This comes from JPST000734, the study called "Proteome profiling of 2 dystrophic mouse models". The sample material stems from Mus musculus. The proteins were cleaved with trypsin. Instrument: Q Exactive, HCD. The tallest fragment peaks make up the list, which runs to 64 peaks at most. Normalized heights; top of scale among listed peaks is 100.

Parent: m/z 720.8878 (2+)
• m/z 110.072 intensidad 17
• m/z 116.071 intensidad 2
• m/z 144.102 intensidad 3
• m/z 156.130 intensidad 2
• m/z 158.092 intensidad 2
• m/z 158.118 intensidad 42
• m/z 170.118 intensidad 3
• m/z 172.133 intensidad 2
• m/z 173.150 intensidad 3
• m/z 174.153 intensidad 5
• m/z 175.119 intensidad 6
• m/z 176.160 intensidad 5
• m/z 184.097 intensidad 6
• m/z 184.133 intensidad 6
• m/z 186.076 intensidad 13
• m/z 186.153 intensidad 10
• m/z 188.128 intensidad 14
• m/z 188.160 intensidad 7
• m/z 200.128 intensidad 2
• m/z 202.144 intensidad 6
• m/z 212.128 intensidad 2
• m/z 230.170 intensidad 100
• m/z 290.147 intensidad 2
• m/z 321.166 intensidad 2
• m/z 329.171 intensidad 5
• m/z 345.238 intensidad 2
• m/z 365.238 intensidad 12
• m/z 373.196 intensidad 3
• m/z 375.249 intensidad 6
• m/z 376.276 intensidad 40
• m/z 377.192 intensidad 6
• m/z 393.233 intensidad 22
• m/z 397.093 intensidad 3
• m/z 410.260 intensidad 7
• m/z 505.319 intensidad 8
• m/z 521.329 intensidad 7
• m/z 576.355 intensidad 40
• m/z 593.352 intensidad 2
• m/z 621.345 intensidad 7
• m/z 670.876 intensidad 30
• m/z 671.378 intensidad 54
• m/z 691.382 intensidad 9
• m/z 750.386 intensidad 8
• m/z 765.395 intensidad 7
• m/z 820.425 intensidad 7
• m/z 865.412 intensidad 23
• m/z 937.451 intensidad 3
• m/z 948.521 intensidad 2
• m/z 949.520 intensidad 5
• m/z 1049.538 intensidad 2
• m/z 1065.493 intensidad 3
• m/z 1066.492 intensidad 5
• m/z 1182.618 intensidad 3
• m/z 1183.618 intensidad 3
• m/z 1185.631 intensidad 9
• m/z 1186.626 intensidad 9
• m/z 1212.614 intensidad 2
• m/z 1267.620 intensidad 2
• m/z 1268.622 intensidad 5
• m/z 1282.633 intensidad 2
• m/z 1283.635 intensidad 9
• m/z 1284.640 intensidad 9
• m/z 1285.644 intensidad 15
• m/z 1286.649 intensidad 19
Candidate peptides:
1) [+229.1629]-YK[+100.0160]EDAEK[+229.1629], very likely
Chemical formula: C58[13C]8H103N11[15N]2O22
Explained intensity: 41%
Bond coverage: 6 of 6
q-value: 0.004
Stretches of unproven order: none
Peaks accounted for:
ion	m/z
whole tag	230.170
a1	365.238
y1	376.276
b1	393.233
y2	505.319
y3	576.355
a2	593.352
b2	621.345
y4	691.382
b3	750.386
y5	820.425
b4	865.412
b6	1065.493